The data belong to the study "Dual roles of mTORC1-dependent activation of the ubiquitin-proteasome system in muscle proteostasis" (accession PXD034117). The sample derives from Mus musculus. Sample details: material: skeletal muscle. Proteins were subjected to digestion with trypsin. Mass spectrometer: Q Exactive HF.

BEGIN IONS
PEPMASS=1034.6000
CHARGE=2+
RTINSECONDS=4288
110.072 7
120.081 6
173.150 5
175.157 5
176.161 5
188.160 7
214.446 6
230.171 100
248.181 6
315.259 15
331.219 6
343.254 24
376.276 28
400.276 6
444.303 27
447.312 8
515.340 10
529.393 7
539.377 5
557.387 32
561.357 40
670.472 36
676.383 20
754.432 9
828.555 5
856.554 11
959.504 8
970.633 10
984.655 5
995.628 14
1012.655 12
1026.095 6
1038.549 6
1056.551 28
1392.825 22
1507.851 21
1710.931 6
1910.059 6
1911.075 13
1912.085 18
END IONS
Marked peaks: 230.17 tag ion | 561.36 y4 | 670.47 b4 | 557.39 b3 | 1056.55 y9 | 376.28 y1 | 444.30 b2 | 343.25 b1 | 1392.83 b10 | 1507.85 b11 | 676.38 y5 | 315.26 a1 | 995.63 b6-NH3 | 1012.66 b6 | 856.55 b5 | 754.43 b11^2+ | 447.31 y2 | 959.50 y8 | 529.39 a3 | 1026.10 precursor-NH3^2+ | 1038.55 y9-H2O | 828.56 a5 | 539.38 b3-H2O | 984.66 a6
Candidates, best first:
  [TMT6plex]-ITLLWRPPADDGGAK[TMT6plex] - 90%
Monoisotopic mass: 2067.1883 Da; Precursor mass error: -1.4 ppm; Share of listed intensity explained: 80%; From protein: Titin (Ttn, A2ASS6); Location: 28772-28786; Taxon: Mus musculus; Order not fixed by the main ion series: P8-D10